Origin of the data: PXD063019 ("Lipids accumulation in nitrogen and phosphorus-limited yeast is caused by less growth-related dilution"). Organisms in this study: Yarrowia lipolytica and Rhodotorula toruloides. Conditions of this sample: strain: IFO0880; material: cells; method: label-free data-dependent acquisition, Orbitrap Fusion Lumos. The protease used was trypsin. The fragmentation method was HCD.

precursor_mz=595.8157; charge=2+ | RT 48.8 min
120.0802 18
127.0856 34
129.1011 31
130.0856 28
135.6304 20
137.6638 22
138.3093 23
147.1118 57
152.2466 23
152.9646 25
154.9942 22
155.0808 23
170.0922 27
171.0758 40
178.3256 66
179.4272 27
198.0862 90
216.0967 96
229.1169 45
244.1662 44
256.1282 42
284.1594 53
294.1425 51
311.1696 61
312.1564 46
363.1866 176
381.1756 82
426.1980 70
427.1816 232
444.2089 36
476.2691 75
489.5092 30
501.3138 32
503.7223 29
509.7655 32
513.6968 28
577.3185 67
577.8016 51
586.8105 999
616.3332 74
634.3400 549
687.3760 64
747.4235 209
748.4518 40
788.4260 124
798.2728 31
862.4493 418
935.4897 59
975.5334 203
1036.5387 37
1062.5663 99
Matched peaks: 586.8105: parent-H2O²⁺, 634.3400: y6, 862.4493: y8, 427.1816: b4-NH3, 747.4235: y7, 975.5334: y9, 363.1866: y3, 1062.5663: y10, 216.0967: b2, 198.0862: b2-H2O, 476.2691: y4, 616.3332: y6-H2O, 426.1980: b4-H2O, 577.3185: y5, 311.1696: b3-H2O, 147.1118: y1, 312.1564: b3-NH3, 229.1169: internal ID, 444.2089: b4, 129.1011: y1-H2O, 130.0856: y1-NH3
Suggested sequence: QSIDLGTISEK (0.99)
PTMs: none
Cleavages seen: 9 of 10
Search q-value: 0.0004
Order not shown by the fragments: S9-E10